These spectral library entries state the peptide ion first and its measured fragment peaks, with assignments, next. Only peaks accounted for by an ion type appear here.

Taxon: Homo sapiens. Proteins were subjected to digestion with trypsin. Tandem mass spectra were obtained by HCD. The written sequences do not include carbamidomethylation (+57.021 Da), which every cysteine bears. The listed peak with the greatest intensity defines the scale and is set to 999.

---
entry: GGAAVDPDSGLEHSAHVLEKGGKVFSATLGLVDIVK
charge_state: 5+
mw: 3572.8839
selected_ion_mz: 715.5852
peak_list:
- mass_to_charge: 246.182
  rel_int: 90
  annotation: "y2"
- mass_to_charge: 257.125
  rel_int: 607
  annotation: "b4"
- mass_to_charge: 286.140
  rel_int: 108
  annotation: "internal-AVD"
- mass_to_charge: 328.114
  rel_int: 96
  annotation: "internal-DPD"
- mass_to_charge: 328.198
  rel_int: 275
  annotation: "a5"
- mass_to_charge: 356.193
  rel_int: 210
  annotation: "b5"
- mass_to_charge: 359.265
  rel_int: 109
  annotation: "y3"
- mass_to_charge: 474.294
  rel_int: 119
  annotation: "y4"
- mass_to_charge: 573.363
  rel_int: 167
  annotation: "y5"
- mass_to_charge: 686.446
  rel_int: 134
  annotation: "y6"
- mass_to_charge: 743.468
  rel_int: 999
  annotation: "y7"
- mass_to_charge: 802.470
  rel_int: 73
  annotation: "y16(2+)"
- mass_to_charge: 856.555
  rel_int: 300
  annotation: "y8"
- mass_to_charge: 935.531
  rel_int: 87
  annotation: "y27(3+)"
- mass_to_charge: 957.600
  rel_int: 299
  annotation: "y9"
- mass_to_charge: 964.550
  rel_int: 99
  annotation: "y28(3+)"
- mass_to_charge: 964.877
  rel_int: 203
  annotation: "y28(3+) M+1"
- mass_to_charge: 987.596
  rel_int: 115
  annotation: "y19(2+)"
- mass_to_charge: 1028.635
  rel_int: 143
  annotation: "y10"
- mass_to_charge: 1035.237
  rel_int: 193
  annotation: "y30(3+)"
- mass_to_charge: 1035.570
  rel_int: 439
  annotation: "y30(3+) M+1"
- mass_to_charge: 1115.674
  rel_int: 190
  annotation: "y11"
- mass_to_charge: 1262.734
  rel_int: 132
  annotation: "y12"
Probability: 99%

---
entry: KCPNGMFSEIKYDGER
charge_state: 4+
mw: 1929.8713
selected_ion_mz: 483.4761
peak_list:
- mass_to_charge: 133.044
  rel_int: 98
  annotation: "immonium C(cam)"
- mass_to_charge: 136.076
  rel_int: 168
  annotation: "immonium Y"
- mass_to_charge: 175.119
  rel_int: 212
  annotation: "y1"
- mass_to_charge: 189.088
  rel_int: 115
  annotation: "internal-SE-CO"
- mass_to_charge: 207.114
  rel_int: 164
  annotation: "internal-FS-CO"
- mass_to_charge: 217.081
  rel_int: 233
  annotation: "internal-SE"
- mass_to_charge: 217.099
  rel_int: 95
  annotation: "internal-FS-H2O"
- mass_to_charge: 235.109
  rel_int: 81
  annotation: "internal-FS"
- mass_to_charge: 242.187
  rel_int: 92
  annotation: "internal-IK"
- mass_to_charge: 269.125
  rel_int: 211
  annotation: "internal-PNG"
- mass_to_charge: 271.121
  rel_int: 71
  annotation: "b2-H2O"
- mass_to_charge: 272.107
  rel_int: 104
  annotation: "b2-NH3"
- mass_to_charge: 289.134
  rel_int: 147
  annotation: "b2"
- mass_to_charge: 346.140
  rel_int: 210
  annotation: "internal-FSE-H2O"
- mass_to_charge: 361.184
  rel_int: 608
  annotation: "y3"
- mass_to_charge: 364.150
  rel_int: 159
  annotation: "internal-FSE"
- mass_to_charge: 366.184
  rel_int: 103
  annotation: "y9(3+)"
- mass_to_charge: 384.187
  rel_int: 174
  annotation: "y6(2+)"
- mass_to_charge: 400.164
  rel_int: 75
  annotation: "internal-PNGM"
- mass_to_charge: 429.155
  rel_int: 120
  annotation: "internal-CPNG"
- mass_to_charge: 440.731
  rel_int: 227
  annotation: "y7(2+)"
- mass_to_charge: 476.212
  rel_int: 291
  annotation: "y4"
- mass_to_charge: 496.248
  rel_int: 190
  annotation: "y8-H2O(2+)"
- mass_to_charge: 539.242
  rel_int: 107
  annotation: "b5-H2O"
- mass_to_charge: 540.225
  rel_int: 300
  annotation: "b5-NH3"
- mass_to_charge: 548.769
  rel_int: 756
  annotation: "y9(2+)"
- mass_to_charge: 557.252
  rel_int: 423
  annotation: "b5"
- mass_to_charge: 613.295
  rel_int: 137
  annotation: "y10-H2O(2+)"
- mass_to_charge: 622.303
  rel_int: 579
  annotation: "y10(2+)"
- mass_to_charge: 639.275
  rel_int: 999
  annotation: "y5"
- mass_to_charge: 671.260
  rel_int: 225
  annotation: "b6-NH3"
- mass_to_charge: 767.370
  rel_int: 733
  annotation: "y6"
- mass_to_charge: 880.456
  rel_int: 338
  annotation: "y7"
- mass_to_charge: 1009.499
  rel_int: 92
  annotation: "y8"
Probability: 99%